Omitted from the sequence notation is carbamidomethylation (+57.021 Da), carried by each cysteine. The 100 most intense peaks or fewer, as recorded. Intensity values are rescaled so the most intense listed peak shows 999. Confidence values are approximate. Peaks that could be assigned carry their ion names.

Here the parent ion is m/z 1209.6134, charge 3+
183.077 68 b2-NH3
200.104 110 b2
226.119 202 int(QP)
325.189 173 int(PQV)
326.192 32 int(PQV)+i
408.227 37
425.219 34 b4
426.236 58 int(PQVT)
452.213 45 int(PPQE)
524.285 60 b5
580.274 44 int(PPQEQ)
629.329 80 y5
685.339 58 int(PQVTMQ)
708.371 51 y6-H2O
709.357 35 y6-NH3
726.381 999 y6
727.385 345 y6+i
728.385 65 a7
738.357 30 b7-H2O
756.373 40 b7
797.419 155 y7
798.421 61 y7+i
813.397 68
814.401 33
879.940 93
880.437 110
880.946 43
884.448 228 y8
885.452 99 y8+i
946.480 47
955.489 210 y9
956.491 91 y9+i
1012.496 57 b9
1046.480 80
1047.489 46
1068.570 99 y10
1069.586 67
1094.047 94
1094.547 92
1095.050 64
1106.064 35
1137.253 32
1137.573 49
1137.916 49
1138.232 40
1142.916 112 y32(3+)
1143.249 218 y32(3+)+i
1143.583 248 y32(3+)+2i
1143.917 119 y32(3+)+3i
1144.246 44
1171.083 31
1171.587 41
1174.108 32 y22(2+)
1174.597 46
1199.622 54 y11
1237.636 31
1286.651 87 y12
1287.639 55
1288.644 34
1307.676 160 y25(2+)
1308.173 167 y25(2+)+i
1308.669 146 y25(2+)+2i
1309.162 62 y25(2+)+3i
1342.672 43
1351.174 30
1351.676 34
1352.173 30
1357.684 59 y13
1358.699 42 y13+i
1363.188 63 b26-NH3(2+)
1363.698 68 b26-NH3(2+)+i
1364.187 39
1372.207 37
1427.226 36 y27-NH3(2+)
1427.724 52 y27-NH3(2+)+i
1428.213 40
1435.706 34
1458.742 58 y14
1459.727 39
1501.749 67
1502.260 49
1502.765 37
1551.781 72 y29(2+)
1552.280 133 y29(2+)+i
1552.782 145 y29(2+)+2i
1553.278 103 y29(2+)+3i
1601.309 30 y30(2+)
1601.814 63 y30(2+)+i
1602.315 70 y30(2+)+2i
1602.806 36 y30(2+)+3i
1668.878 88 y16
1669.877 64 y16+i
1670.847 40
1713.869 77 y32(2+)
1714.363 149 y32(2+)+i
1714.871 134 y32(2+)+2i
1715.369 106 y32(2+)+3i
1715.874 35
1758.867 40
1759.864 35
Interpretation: AQPQVTMQQPAVHVQGQEPLTASMLASAPPQEQK isolated at M+1 [90%]
Modified residues: none
Monoisotopic mass: 3624.8029 Da
Intensity explained: 77%
Species: Homo sapiens
Neutral mass: 3625.818 Da (M+1 peak)

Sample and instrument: The sample was sourced from Homo sapiens. Fragmentation by HCD.